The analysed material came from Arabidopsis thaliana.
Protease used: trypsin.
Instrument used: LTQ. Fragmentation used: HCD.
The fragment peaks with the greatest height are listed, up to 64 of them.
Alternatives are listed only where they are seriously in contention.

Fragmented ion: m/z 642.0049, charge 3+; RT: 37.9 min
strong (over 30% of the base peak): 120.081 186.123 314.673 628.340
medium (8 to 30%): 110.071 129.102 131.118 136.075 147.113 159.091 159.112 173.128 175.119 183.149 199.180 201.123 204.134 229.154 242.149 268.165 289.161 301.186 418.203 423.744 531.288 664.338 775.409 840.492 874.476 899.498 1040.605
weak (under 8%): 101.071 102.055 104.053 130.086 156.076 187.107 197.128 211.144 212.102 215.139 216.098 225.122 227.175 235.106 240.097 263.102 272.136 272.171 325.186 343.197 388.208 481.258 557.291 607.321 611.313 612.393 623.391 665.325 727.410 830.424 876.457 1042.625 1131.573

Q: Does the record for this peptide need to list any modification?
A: No, none.

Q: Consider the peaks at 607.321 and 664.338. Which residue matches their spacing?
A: Spacing 57.017 -> glycine (G), residue mass 57.021.

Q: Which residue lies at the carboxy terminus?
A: The residue is arginine (R).

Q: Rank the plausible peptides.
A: ILDHQGPLSSTFPIENR
Probability correct: 99%

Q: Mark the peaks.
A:
* 628.340 = y5
* 120.081 = F immonium
* 314.673 = y5(2+)
* 173.128 = LS-28 internal
* 775.409 = y6
* 175.119 = y1
* 289.161 = y2
* 531.288 = y4
* 183.149 = PL-28 internal
* 201.123 = LS internal
* 418.203 = y3
* 199.180 = a2
* 110.071 = H immonium
* 664.338 = b6
* 268.165 = GPL internal
* 874.476 = b8
* 876.457 = y7
* 388.208 = y6(2+)
* 102.055 = E immonium
* 607.321 = b5
* 227.175 = b2
* 481.258 = b9(2+)
* 211.144 = PL internal
* 1131.573 = b11-18
* 101.071 = Q immonium
* 611.313 = y5-17
* 272.136 = y2-17
Likely interfering peptide: IQTVIDAGVIPR/2 at m/z 641.38, with b2 242.149, y2 272.171, b3 343.197, y7 727.410, y8 840.492, y10 1040.605